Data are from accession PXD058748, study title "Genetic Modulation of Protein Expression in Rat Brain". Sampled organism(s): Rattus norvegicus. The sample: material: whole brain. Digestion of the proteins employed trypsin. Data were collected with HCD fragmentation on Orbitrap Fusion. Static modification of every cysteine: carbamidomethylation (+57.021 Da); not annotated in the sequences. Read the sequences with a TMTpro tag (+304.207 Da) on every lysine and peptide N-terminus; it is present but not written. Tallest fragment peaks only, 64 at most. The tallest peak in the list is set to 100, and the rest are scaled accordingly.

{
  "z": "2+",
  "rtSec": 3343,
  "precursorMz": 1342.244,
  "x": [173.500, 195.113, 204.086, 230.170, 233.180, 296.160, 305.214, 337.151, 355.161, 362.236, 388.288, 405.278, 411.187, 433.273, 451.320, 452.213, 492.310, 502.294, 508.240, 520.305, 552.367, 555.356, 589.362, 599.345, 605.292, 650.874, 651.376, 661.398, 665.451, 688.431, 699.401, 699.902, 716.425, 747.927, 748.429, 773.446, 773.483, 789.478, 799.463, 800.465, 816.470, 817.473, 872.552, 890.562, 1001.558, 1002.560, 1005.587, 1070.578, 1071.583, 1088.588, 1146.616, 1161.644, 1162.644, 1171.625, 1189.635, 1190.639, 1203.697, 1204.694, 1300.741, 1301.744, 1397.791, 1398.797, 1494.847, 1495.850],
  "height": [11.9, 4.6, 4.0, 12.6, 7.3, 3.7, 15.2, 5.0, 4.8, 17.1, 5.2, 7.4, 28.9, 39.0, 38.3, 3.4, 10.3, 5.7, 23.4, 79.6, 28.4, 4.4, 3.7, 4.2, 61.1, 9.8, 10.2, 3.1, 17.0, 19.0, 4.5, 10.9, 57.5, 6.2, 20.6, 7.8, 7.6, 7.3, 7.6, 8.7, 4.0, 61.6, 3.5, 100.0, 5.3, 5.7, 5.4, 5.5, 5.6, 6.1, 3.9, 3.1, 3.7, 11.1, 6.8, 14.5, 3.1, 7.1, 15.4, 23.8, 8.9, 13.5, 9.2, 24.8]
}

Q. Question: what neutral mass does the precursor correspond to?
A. The expression (m/z − 1.00728) × 2 evaluates to 2682.473 Da.

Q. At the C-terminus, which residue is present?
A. That is lysine (K).

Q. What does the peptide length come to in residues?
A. 21 residues.

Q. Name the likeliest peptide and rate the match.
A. GASPVTPSSTPPPPTDPQLTK
Assignment confidence: confident

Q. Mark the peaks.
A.
451.320 y1
552.367 y2
665.451 y3
890.562 y5
1005.587 y6
1203.697 y8
1300.741 y9
1397.791 y10
699.401 y10++
1494.847 y11
747.927 y11++
362.236 b1
433.273 b2
520.305 b3
716.425 b5
817.473 b6
1001.558 b8
1088.588 b9
1189.635 b10
872.552 y5-H2O
502.294 b3-H2O
599.345 b4-H2O
799.463 b6-H2O
1070.578 b9-H2O
1171.625 b10-H2O
405.278 a2
492.310 a3
688.431 a5
789.478 a6
1161.644 a10
195.113 PP internal
296.160 TPP internal
411.187 PPTD internal
508.240 PPPTD internal
605.292 PPPPTD internal
305.214 intact tag
1002.560 b8 13C
1071.583 b9-H2O 13C
1162.644 a10 13C
1301.744 y9 13C
1398.797 y10 13C

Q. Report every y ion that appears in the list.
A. y1, y2, y3, y5, y6, y8, y9, y10 and y11.

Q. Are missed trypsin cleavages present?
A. The peptide contains none.